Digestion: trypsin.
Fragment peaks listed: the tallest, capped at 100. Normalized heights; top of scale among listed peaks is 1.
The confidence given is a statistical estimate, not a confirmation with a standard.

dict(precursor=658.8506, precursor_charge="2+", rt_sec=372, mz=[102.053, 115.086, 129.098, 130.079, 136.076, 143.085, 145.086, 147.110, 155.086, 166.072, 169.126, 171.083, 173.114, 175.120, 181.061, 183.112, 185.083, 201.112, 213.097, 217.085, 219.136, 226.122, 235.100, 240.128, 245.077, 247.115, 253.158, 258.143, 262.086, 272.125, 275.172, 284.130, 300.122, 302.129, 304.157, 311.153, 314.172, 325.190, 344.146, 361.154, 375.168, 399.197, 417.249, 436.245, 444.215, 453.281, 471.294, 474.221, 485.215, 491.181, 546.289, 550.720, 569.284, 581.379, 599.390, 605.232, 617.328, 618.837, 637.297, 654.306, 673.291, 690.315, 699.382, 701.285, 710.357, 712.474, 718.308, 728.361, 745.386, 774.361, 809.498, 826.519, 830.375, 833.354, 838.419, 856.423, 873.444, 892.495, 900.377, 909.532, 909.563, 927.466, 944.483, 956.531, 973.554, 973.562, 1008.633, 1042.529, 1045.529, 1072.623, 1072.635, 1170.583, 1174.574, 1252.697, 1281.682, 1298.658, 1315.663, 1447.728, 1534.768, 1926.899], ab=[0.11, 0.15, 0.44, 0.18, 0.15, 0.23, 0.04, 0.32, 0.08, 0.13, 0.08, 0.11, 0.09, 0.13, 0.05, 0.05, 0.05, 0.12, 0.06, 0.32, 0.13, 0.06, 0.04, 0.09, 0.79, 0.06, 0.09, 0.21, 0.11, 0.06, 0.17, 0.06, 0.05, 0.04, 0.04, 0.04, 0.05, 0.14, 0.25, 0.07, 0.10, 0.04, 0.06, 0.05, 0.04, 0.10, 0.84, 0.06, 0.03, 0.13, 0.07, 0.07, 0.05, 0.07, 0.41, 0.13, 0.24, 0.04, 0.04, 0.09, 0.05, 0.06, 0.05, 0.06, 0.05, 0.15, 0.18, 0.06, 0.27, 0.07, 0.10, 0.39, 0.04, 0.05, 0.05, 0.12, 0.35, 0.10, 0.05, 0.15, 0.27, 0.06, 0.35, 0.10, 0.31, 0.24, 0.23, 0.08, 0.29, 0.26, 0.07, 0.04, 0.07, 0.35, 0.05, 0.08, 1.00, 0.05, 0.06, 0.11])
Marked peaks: y2 275.172, y4 471.294, y5 599.390, y6 712.474, y7 826.519, y8 973.554, y9 1072.623, b2 245.077, b3 344.146, b4 491.181, b5 605.232, b6 718.308, b9 1042.529, b10 1170.583, y2-NH3 258.143, y4-H2O 453.281, y7-NH3 809.498, y8-NH3 956.531, b6-NH3 701.285, a2 217.085, a6 690.315, PVQ internal 325.190, VM[Oxidation]N internal 361.154, M[Oxidation]NI internal 375.168
Proposed sequence: DEVM[Oxidation]NIKPVQK
Certainty: 99%
Elemental formula: C56H97N15O19S | Monoisotopic mass: 1315.6806 Da | Precursor error: +4.6 ppm | Share of listed intensity explained: 37% | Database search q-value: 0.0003 | Observed mass: 1315.687 Da